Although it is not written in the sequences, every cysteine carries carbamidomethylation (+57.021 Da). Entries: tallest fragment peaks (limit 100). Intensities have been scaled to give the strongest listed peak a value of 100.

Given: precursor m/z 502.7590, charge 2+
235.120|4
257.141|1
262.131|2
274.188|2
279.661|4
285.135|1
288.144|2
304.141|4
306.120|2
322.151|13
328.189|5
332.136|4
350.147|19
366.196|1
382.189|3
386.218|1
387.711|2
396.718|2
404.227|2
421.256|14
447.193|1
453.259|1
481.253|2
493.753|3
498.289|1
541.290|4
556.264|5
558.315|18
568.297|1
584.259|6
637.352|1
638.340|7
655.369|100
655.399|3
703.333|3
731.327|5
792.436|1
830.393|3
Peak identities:
* 274.188 = y2
* 421.256 = y3
* 558.315 = y4
* 279.661 = y4^2+
* 655.369 = y5
* 328.189 = y5^2+
* 396.718 = y6^2+
* 350.147 = b3
* 584.259 = b5
* 731.327 = b6
* 830.393 = b7
* 404.227 = y3-NH3
* 541.290 = y4-NH3
* 638.340 = y5-NH3
* 332.136 = b3-H2O
* 322.151 = a3
* 556.264 = a5
* 703.333 = a6
* 493.753 = prec-H2O^2+
* 235.120 = internal-HP
* 257.141 = internal-HF-CO
* 285.135 = internal-HF
* 382.189 = internal-PHF
* 481.253 = internal-PHFV
First choice: (pyro)-QTHPHFVR - near certain
Error: +4.6 ppm
Matched intensity: 91%
Backbone bonds with an ion: 6 of 7
Observed mass: 1003.503 Da
Residues whose order the peaks leave open: Q1-T2

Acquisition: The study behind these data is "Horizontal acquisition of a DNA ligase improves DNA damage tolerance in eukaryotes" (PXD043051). Origin (species): Adineta vaga. Sample details: material: whole animal soluble protein extract. Proteins were proteolysed with trypsin. Acquired on timsTOF Pro.